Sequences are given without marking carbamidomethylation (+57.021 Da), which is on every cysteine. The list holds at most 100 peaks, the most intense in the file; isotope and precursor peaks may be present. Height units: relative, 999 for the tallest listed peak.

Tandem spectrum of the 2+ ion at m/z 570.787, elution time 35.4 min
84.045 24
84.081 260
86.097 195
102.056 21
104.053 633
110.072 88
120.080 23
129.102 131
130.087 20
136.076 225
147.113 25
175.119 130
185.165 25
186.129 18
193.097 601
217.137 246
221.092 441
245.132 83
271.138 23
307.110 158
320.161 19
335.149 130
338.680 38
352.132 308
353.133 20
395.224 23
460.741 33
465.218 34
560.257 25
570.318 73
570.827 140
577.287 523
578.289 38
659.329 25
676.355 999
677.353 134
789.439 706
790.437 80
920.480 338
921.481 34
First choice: GYMIVK(gg)CR
Confidence in the match: confident
Mods: a diglycine remnant of ubiquitin on K6
Matched intensity: 85%
Bonds covered: 6 of 7
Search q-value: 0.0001
Observed mass: 1139.559 Da
Order not fixed by the main ion series: G1-Y2
Fragment ions: imm L/I = 86.10 | imm M = 104.05 | imm Y = 136.08 | y1 = 175.12 | a2 = 193.10 | int. MI-CO = 217.14 | b2 = 221.09 | int. MI = 245.13 | y2 = 335.15 | y4++ = 338.68 | b3 = 352.13 | b3 M+1 = 353.13 | y5++ = 395.22 | y6++ = 460.74 | b4 = 465.22 | y3-NH3 = 560.26 | y3 = 577.29 | y3 M+1 = 578.29 | y4-NH3 = 659.33 | y4 = 676.36 | y4 M+1 = 677.35 | y5 = 789.44 | y5 M+1 = 790.44 | y6 = 920.48 | y6 M+1 = 921.48

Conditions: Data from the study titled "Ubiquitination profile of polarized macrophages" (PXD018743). The origin of the sample is Mus musculus. Conditions of this sample: material: macrophages; treatment: lipopolysaccharide; extract: K-ε-GG ubiquitin remnant peptide enrichment. The proteins had been digested by trypsin. Spectra were recorded on Q Exactive using HCD fragmentation.